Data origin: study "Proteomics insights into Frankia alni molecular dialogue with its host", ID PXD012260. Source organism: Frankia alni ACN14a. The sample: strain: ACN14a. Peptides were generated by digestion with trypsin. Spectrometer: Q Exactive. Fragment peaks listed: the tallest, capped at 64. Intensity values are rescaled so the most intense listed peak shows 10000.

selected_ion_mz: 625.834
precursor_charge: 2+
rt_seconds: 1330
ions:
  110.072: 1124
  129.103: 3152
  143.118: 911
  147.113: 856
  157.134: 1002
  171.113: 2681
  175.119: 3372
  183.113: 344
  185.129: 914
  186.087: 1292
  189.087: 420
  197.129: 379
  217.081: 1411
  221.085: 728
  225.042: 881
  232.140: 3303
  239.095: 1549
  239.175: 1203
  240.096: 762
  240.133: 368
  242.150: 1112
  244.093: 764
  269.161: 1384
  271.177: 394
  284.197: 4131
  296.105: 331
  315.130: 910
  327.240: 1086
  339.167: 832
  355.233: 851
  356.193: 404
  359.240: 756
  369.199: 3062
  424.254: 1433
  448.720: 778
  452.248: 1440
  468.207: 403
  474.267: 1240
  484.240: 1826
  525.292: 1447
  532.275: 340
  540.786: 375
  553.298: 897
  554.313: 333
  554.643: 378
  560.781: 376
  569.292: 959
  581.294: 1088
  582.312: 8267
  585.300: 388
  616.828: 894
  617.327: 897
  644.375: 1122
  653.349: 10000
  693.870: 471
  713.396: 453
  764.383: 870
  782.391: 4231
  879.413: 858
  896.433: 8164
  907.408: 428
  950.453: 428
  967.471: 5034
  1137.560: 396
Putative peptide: LGLANEAGGVHGR
Est. probability: 0.99
Molecular formula: C52H87N19O17 | Theoretical neutral mass: 1249.6527 Da | Bond coverage: 11 of 12 | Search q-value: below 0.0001 | Organism: Frankia alni | Observed mass: 1249.653 Da | Order taken from the database: G9-V10
Assignments: 110.072 imm. H, 143.118 a2+, 157.134 LA-CO internal, 171.113 b2+, 175.119 y1+, 185.129 LA internal, 186.087 AN internal, 232.140 y2+, 242.150 GLA internal, 244.093 NE internal, 284.197 b3+, 315.130 ANE internal, 327.240 a4+, 355.233 b4+, 356.193 GLAN internal, 369.199 y3+, 448.720 y9++, 452.248 b5-NH3+, 484.240 y10++, 525.292 y5+, 540.786 y11++, 560.781 y12-NH3++, 569.292 y12++, 581.294 b6-NH3+, 582.312 y6+, 616.828 parent-H2O++, 617.327 parent-NH3++, 653.349 y7+, 764.383 y8-H2O+, 782.391 y8+, 879.413 y9-NH3+, 896.433 y9+, 950.453 y10-NH3+, 967.471 y10+